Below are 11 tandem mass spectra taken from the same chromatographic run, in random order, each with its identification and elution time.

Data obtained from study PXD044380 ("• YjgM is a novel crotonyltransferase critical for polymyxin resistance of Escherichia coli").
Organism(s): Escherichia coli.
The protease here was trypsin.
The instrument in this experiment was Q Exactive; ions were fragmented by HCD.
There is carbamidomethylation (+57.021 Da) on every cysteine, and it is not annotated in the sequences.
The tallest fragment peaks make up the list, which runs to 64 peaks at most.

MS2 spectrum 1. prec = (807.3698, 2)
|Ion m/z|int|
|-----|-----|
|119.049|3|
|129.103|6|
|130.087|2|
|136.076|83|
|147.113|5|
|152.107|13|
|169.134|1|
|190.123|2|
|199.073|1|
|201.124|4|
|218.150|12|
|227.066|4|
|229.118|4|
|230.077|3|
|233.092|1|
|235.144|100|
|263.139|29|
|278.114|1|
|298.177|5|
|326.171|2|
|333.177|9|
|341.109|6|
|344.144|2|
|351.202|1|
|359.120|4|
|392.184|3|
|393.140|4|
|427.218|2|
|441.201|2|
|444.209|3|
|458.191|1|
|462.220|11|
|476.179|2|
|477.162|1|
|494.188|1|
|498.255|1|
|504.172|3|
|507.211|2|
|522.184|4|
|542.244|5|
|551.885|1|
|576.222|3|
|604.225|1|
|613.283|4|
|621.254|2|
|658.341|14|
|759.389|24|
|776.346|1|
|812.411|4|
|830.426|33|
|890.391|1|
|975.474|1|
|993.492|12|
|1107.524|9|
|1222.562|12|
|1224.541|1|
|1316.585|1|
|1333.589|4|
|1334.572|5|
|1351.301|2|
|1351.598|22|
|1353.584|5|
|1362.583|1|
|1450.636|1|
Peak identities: y1-H2O = 129.10 | y1-NH3 = 130.09 | imm(Y) = 136.08 | y1 = 147.11 | y2-NH3 = 201.12 | y2 = 218.15 | internal VE = 229.12 | internal DN = 230.08 | a2 = 235.14 | b2 = 263.14 | internal NY = 278.11 | internal TK[+68.0262] = 298.18 | internal K[+68.0262]E = 326.17 | y3 = 333.18 | internal EDN-H2O = 341.11 | internal VED = 344.14 | internal EDN = 359.12 | b3 = 392.18 | internal DNY = 393.14 | internal TK[+68.0262]E = 427.22 | internal K[+68.0262]ED = 441.20 | y4-H2O = 444.21 | internal VEDN = 458.19 | y4 = 462.22 | internal ATK[+68.0262]E = 498.26 | b4 = 507.21 | internal EDNY = 522.18 | internal TK[+68.0262]ED = 542.24 | b5-NH3 = 604.23 | b5 = 621.25 | y5 = 658.34 | y6 = 759.39 | y7-H2O = 812.41 | y7 = 830.43 | y8-H2O = 975.47 | y8 = 993.49 | y9 = 1107.52 | y10 = 1222.56 | y11-H2O = 1333.59 | y11-NH3 = 1334.57 | y11 = 1351.60
Possible identities:
#1 YVEDNYATK[+68.0262]EDAK, confident
Retention time: 10.7 min

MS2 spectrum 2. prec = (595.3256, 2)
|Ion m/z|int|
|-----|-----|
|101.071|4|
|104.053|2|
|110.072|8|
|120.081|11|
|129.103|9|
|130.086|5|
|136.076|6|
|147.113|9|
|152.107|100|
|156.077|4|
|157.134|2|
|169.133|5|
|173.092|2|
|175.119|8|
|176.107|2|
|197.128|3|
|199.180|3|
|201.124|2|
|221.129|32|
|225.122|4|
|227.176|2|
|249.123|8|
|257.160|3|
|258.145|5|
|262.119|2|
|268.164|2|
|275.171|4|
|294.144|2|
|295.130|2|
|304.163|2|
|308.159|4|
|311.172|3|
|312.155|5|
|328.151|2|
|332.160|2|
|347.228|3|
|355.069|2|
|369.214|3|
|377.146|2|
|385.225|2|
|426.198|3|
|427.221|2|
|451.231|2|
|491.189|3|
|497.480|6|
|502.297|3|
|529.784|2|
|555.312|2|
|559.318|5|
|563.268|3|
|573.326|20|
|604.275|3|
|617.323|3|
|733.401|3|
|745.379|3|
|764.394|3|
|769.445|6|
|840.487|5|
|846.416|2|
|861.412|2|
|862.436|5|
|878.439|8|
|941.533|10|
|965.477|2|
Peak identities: imm(F) = 120.08 | y1-H2O = 129.10 | y1-NH3 = 130.09 | y1 = 147.11 | a2 = 221.13 | b2 = 249.12 | internal PET = 328.15 | b3-H2O = 332.16 | y3 = 347.23 | internal TAK[+68.0262] = 369.21 | y6++ = 385.23 | internal PETV = 427.22 | y5-H2O = 555.31 | y5 = 573.33 | b5 = 617.32 | y6 = 769.45 | y7 = 840.49 | y8 = 941.53
Possible identities:
#1 TFTAK[+68.0262]PETVK, confident
Retention time: 13.6 min

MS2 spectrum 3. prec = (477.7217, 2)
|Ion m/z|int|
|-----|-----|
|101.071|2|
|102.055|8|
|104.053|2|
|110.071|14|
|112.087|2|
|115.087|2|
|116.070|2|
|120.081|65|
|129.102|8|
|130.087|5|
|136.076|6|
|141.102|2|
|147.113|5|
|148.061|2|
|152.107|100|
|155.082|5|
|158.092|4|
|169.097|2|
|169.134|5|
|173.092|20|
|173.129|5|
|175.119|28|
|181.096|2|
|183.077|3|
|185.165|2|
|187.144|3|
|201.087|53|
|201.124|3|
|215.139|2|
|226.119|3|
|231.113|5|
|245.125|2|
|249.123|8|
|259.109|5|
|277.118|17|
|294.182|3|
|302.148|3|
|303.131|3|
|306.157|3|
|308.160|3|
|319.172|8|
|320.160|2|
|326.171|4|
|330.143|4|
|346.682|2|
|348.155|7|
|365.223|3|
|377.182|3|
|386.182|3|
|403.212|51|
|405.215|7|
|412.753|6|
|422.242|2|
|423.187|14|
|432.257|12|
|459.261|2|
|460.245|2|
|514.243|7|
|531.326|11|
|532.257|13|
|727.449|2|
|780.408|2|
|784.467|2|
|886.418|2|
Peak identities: imm(Q) = 101.07 | imm(E) = 102.06 | imm(M) = 104.05 | imm(R-NH3) = 112.09 | y1-NH3 = 158.09 | y1 = 175.12 | y2 = 306.16 | y3-NH3 = 386.18 | y3 = 403.21 | b3 = 423.19 | y4-H2O = 514.24 | y4 = 532.26
Possible identities:
#1 [-17.0265]-QDK[+68.0262]EPMR, confident
Retention time: 9.6 min

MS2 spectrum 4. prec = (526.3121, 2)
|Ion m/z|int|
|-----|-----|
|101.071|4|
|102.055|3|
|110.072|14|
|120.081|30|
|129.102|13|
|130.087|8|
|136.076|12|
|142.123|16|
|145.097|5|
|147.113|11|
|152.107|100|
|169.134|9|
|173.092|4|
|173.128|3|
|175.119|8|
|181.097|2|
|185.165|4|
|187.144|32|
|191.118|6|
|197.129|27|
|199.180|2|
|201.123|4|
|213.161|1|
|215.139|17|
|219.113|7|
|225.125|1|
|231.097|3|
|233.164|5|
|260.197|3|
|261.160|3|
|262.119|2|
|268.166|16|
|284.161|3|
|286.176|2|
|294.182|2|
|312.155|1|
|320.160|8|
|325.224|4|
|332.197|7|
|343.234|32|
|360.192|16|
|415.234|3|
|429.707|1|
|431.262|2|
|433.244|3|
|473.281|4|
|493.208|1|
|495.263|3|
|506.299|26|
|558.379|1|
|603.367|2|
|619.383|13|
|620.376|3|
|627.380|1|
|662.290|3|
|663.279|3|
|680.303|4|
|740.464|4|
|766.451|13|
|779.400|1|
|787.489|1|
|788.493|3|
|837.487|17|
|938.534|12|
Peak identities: imm(F) = 120.08 | y1-H2O = 129.10 | y1-NH3 = 130.09 | imm(Y) = 136.08 | internal TA-CO = 145.10 | y1 = 147.11 | internal TA = 173.09 | a2 = 187.14 | internal AF-CO = 191.12 | b2-H2O = 197.13 | b2 = 215.14 | internal AF = 219.11 | internal FI-CO = 233.16 | internal FI = 261.16 | b3-H2O = 268.17 | b3 = 286.18 | internal TAF = 320.16 | y2-H2O = 325.22 | internal AFI = 332.20 | y2 = 343.23 | internal YK[+68.0262] = 360.19 | b4-H2O = 415.23 | b4 = 433.24 | internal AFIY = 495.26 | y3 = 506.30 | y4 = 619.38 | y5 = 766.45 | y6 = 837.49 | y7 = 938.53
Possible identities:
#1 ITAFIYK[+68.0262]K, confident
Retention time: 25.2 min

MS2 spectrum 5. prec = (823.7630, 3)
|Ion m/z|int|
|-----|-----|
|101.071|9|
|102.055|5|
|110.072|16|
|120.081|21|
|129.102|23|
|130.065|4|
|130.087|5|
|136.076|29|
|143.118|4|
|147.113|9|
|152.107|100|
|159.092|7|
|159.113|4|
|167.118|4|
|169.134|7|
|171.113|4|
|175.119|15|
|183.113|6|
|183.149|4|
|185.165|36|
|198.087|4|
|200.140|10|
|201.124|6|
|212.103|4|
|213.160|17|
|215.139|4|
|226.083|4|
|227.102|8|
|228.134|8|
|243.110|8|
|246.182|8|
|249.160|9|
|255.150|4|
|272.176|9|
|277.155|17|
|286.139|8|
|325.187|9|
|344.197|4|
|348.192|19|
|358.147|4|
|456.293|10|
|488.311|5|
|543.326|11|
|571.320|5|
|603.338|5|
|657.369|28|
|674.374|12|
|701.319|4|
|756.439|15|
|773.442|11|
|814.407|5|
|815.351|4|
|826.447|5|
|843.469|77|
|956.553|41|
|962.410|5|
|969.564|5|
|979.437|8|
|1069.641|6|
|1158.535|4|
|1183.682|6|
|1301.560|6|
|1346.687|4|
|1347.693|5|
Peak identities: imm(Q) = 101.07 | imm(E) = 102.06 | imm(F) = 120.08 | y1 = 175.12 | a2 = 185.17 | b2 = 213.16 | y4 = 456.29 | y5 = 543.33 | y6 = 657.37 | y7 = 756.44 | b8 = 815.35 | y8-NH3 = 826.45 | y8 = 843.47 | y9 = 956.55 | b9 = 962.41 | y10 = 1069.64 | b10 = 1158.54 | y11 = 1183.68
Possible identities:
#1 IVGDDEADFK[+68.0262]QNLISVNSPIAR, confident
Retention time: 45.0 min

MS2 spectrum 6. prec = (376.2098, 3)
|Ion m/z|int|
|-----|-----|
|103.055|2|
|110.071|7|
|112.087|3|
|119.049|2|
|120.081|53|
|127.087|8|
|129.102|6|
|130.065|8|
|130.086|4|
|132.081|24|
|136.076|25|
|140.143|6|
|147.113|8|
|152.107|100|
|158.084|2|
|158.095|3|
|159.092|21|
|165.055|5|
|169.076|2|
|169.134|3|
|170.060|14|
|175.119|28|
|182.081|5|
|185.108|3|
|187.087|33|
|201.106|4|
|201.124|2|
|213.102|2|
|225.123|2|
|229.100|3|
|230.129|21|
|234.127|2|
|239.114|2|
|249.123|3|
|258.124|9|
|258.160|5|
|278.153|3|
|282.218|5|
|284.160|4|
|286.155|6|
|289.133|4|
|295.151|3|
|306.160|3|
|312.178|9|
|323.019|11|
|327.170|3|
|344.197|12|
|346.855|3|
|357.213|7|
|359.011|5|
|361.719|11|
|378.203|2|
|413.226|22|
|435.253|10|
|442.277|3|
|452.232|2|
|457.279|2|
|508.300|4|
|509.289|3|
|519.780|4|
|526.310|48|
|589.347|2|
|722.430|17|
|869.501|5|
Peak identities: imm(H) = 110.07 | imm(R-NH3) = 112.09 | imm(F) = 120.08 | y1-NH3 = 158.10 | imm(W) = 159.09 | y1 = 175.12 | a2 = 230.13 | internal TH = 239.11 | b2 = 258.12 | y2-NH3 = 295.15 | y2 = 312.18 | internal FK[+68.0262] = 344.20 | y5++ = 361.72 | y3 = 413.23 | y6++ = 435.25 | internal FK[+68.0262]L = 457.28 | y4-H2O = 508.30 | y7-NH3++ = 519.78 | y4 = 526.31 | y5 = 722.43 | y6 = 869.50
Possible identities:
#1 AWFK[+68.0262]LTHR, confident
Retention time: 22.0 min

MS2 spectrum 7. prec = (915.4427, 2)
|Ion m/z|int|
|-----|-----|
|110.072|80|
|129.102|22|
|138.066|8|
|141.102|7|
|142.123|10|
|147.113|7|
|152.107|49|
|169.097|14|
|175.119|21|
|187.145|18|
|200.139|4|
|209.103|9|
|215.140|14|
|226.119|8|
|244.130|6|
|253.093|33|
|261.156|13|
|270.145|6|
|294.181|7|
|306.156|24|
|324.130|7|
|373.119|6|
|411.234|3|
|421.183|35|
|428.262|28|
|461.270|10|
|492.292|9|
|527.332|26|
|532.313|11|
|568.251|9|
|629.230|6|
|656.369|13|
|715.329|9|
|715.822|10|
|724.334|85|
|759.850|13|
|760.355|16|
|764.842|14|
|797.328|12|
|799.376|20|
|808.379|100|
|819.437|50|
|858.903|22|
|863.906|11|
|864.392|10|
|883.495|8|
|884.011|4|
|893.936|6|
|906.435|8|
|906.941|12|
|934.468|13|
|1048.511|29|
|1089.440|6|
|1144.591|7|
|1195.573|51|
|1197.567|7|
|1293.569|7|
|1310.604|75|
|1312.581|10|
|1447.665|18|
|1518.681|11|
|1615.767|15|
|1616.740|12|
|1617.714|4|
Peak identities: imm(H) = 110.07 | internal PA-CO = 141.10 | internal PA = 169.10 | y1 = 175.12 | a2 = 187.15 | internal AH = 209.10 | b2 = 215.14 | internal HD = 253.09 | internal TPA = 270.15 | b3-H2O = 294.18 | internal PAH = 306.16 | internal AHD = 324.13 | y3-NH3 = 411.23 | internal PAHD = 421.18 | y3 = 428.26 | y4 = 527.33 | internal PAHDF = 568.25 | y5 = 656.37 | y11-H2O++ = 715.33 | y11-NH3++ = 715.82 | y11++ = 724.33 | y12++ = 759.85 | y12++ isotope = 760.36 | y13-H2O++ = 799.38 | y13++ = 808.38 | y6 = 819.44 | y14++ = 858.90 | prec-H2O++ = 906.44 | prec-NH3++ = 906.94 | y7 = 934.47 | y8 = 1048.51 | y9 = 1195.57 | y10-NH3 = 1293.57 | y10 = 1310.60 | y11 = 1447.67 | y12 = 1518.68 | y13 = 1615.77
Possible identities:
#1 ITPAHDFNDYEVGK[+68.0262]R, confident
Retention time: 18.3 min

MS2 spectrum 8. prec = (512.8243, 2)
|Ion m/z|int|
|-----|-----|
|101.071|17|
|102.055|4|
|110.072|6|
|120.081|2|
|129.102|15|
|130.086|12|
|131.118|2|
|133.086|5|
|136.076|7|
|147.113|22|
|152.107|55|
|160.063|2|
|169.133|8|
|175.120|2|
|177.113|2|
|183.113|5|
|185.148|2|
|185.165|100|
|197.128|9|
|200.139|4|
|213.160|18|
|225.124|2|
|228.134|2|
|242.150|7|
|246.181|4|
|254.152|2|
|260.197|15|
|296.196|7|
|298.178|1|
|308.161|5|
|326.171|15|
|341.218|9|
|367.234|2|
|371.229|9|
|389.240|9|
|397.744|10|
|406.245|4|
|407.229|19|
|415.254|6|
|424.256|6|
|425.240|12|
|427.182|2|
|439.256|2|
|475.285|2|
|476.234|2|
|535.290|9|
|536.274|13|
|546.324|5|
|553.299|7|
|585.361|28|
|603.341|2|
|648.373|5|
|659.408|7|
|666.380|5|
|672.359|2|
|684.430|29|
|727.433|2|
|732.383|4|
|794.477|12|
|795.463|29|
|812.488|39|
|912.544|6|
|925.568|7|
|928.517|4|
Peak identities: imm(Q) = 101.07 | imm(E) = 102.06 | y1-H2O = 129.10 | y1-NH3 = 130.09 | y1 = 147.11 | a2 = 185.17 | internal QV-CO = 200.14 | b2 = 213.16 | internal QV = 228.13 | internal IQ = 242.15 | y2 = 260.20 | internal VK[+68.0262] = 296.20 | internal K[+68.0262]E-CO = 298.18 | internal K[+68.0262]E-H2O = 308.16 | internal K[+68.0262]E = 326.17 | b3 = 341.22 | y3-H2O = 371.23 | y3 = 389.24 | y6-H2O++ = 397.74 | internal VK[+68.0262]E-H2O = 407.23 | internal QVK[+68.0262] = 424.26 | internal VK[+68.0262]E = 425.24 | internal K[+68.0262]EI = 439.26 | internal QVK[+68.0262]E = 553.30 | y4 = 585.36 | y5 = 684.43 | y6-H2O = 794.48 | y6-NH3 = 795.46 | y6 = 812.49 | y7 = 925.57
Possible identities:
#1 VIQVK[+68.0262]EIK, confident
Retention time: 17.3 min

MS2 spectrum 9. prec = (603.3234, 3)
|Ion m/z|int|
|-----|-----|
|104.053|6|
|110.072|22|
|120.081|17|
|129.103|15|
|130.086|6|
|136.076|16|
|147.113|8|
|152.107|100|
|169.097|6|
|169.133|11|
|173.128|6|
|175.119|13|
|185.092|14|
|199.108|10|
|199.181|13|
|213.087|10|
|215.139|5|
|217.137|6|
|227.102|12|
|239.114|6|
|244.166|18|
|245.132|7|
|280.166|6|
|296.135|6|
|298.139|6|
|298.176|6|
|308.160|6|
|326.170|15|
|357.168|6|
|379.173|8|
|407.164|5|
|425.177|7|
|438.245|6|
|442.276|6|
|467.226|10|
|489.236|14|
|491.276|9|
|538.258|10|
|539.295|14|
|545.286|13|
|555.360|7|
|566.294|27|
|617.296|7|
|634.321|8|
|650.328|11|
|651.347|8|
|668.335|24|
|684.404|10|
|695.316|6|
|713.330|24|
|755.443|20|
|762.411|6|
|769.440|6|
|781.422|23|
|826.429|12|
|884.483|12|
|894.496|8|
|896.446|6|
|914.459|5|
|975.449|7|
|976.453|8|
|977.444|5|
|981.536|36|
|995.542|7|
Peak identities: imm(H) = 110.07 | y1-H2O = 129.10 | y1-NH3 = 130.09 | imm(Y) = 136.08 | y1 = 147.11 | a2 = 185.09 | b2 = 213.09 | y2 = 244.17 | internal TGH = 296.14 | a3 = 298.18 | b3-H2O = 308.16 | b3 = 326.17 | internal ETGH = 425.18 | y4 = 438.25 | b4 = 489.24 | y5 = 539.30 | b5 = 617.30 | y6-H2O = 650.33 | y6 = 668.34 | y7 = 781.42 | y8 = 894.50 | b7-H2O = 896.45 | b7 = 914.46 | y9 = 995.54
Possible identities:
#1 DPIYQK[+68.0262]TLIETGHPK, confident
Retention time: 26.1 min

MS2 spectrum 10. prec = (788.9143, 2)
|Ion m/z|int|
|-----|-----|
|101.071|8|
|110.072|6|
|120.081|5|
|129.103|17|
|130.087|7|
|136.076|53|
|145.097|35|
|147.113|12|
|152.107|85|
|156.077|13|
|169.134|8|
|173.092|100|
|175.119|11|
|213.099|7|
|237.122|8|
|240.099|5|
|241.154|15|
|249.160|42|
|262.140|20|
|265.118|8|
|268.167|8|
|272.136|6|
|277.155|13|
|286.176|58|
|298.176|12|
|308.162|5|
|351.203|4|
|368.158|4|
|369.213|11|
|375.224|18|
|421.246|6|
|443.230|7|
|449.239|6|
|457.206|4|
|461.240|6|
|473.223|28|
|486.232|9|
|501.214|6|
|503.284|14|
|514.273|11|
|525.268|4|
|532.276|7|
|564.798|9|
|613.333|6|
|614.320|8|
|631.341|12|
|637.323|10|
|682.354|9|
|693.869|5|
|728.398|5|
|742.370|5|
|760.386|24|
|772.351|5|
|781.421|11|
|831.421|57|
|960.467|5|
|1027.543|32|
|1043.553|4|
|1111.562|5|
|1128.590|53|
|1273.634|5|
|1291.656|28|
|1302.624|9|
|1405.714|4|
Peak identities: imm(Q) = 101.07 | y1-H2O = 129.10 | y1-NH3 = 130.09 | imm(Y) = 136.08 | a2 = 145.10 | y1 = 147.11 | b2 = 173.09 | internal YT-CO = 237.12 | internal LY-CO = 249.16 | y2 = 262.14 | internal YT = 265.12 | b3-H2O = 268.17 | internal LY = 277.16 | b3 = 286.18 | internal TK[+68.0262] = 298.18 | internal TK[+68.0262]A-H2O = 351.20 | internal TK[+68.0262]A = 369.21 | y3 = 375.22 | a4 = 421.25 | internal YTK[+68.0262]-H2O = 443.23 | b4 = 449.24 | internal AEQQ = 457.21 | internal YTK[+68.0262] = 461.24 | y4 = 503.28 | y8++ = 514.27 | internal K[+68.0262]AEQ = 525.27 | b5-H2O = 532.28 | y9++ = 564.80 | y5-H2O = 613.33 | y5-NH3 = 614.32 | y5 = 631.34 | y10-H2O++ = 637.32 | y11-H2O++ = 693.87 | b6-H2O = 728.40 | y6-H2O = 742.37 | y6 = 760.39 | y7 = 831.42 | y8 = 1027.54 | y9-NH3 = 1111.56 | y9 = 1128.59 | y10-H2O = 1273.63 | y10 = 1291.66
Possible identities:
#1 TALYTK[+68.0262]AEQQLDK, confident
Retention time: 25.7 min

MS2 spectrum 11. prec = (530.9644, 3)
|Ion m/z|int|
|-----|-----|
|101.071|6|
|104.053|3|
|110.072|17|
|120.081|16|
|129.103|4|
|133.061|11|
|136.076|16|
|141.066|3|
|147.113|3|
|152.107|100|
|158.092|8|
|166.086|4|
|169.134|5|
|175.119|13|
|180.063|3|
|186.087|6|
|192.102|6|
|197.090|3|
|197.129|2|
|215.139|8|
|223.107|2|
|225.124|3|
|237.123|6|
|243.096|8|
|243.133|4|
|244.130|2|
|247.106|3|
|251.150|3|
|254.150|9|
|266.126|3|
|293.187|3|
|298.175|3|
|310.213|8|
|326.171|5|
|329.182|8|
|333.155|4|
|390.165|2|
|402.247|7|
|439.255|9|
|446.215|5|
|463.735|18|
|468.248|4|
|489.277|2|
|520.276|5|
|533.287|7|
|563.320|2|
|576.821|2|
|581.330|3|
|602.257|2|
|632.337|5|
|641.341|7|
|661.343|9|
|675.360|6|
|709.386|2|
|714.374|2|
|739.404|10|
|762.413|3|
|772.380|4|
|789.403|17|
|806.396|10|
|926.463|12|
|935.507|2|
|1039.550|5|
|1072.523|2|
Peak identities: imm(Q) = 101.07 | imm(M) = 104.05 | imm(H) = 110.07 | y1-NH3 = 158.09 | y1 = 175.12 | b2-NH3 = 293.19 | b2 = 310.21 | y4 = 402.25 | b3 = 439.26 | y8++ = 463.74 | y9++ = 520.28 | y5 = 533.29 | y10++ = 576.82 | y11-H2O++ = 632.34 | y11++ = 641.34 | y6 = 661.34 | y12++ = 739.40 | y7-NH3 = 772.38 | y7 = 789.40 | y8 = 926.46 | y9 = 1039.55
Possible identities:
#1 LK[+68.0262]EIIHQQMGGLR, confident
Retention time: 22.1 min